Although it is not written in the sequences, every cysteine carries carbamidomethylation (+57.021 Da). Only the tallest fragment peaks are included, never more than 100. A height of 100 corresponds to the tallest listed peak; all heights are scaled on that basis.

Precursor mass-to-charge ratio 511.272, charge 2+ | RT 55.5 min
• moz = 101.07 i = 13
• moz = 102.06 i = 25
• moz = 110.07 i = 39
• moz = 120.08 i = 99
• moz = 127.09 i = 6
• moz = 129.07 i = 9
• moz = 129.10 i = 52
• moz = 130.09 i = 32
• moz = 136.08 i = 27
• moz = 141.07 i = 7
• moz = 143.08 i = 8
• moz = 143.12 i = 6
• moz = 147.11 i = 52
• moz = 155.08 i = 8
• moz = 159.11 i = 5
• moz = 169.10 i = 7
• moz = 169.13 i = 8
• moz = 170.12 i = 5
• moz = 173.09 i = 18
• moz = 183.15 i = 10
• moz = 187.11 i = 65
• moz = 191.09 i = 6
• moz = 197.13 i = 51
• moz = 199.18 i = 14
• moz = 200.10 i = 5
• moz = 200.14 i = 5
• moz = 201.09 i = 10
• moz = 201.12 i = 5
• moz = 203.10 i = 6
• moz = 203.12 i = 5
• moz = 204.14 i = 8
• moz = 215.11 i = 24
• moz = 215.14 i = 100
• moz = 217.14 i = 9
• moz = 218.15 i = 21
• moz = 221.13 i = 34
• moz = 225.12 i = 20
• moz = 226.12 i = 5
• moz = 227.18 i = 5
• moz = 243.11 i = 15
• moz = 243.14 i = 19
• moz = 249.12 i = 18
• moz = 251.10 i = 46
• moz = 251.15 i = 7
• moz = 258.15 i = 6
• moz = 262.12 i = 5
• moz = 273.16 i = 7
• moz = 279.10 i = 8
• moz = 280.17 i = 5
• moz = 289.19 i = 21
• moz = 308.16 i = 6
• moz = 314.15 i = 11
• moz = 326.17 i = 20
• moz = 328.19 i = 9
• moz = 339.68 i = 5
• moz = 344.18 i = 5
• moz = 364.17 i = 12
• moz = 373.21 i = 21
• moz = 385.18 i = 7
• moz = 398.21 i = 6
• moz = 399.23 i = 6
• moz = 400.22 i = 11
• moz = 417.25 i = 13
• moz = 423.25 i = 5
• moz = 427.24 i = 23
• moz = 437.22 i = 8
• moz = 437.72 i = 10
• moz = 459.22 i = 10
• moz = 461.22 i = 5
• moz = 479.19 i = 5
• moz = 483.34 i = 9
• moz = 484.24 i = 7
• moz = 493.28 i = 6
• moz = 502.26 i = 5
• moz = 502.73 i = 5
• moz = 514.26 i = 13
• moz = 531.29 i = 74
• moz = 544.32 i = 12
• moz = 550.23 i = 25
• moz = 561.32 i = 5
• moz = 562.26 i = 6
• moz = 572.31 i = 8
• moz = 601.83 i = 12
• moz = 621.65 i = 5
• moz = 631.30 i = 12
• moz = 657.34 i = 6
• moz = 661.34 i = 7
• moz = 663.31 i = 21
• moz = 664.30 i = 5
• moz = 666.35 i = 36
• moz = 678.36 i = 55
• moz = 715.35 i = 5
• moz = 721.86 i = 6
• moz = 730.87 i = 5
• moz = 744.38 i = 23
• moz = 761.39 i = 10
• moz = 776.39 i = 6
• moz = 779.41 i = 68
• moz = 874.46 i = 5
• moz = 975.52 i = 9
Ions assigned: y1 +K = 147.11; y2 +A = 218.15; y3 +A = 289.19; y4 +Q = 417.25; y5 +N = 531.29; y6 +F = 678.36; y6²⁺ = 339.68; y7 +T = 779.41; b2 +EL = 243.14; b3 +T = 344.18; y1-H2O = 129.10; y1-NH3 = 130.09; y2-H2O = 200.14; y2-NH3 = 201.12; y4-H2O = 399.23; y4-NH3 = 400.22; y5-NH3 = 514.26; y6-NH3 = 661.34; b2-H2O = 225.12; b3-H2O = 326.17; a1 = 102.06; a2 = 215.14; int AA = 143.08; int QA = 200.10; int TF-CO = 221.13; int NQ = 243.11; int TF = 249.12; int FN = 262.12; int NQA = 314.15; int NQAA = 385.18; int FNQA = 461.22; imm(Q) = 101.07; imm(F) = 120.08
Sequences that fit: {"ELTFNQAAK": "firm, 99%"}
Mods: none
Cleavages seen: 7 of 8
Precursor neutral mass: 1020.529 Da

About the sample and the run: Derived from Homo sapiens. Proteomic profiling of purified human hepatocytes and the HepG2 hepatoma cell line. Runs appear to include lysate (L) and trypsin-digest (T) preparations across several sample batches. Conditions of this sample: method: Q Exactive, LC-MS/MS. The method of fragmentation was HCD.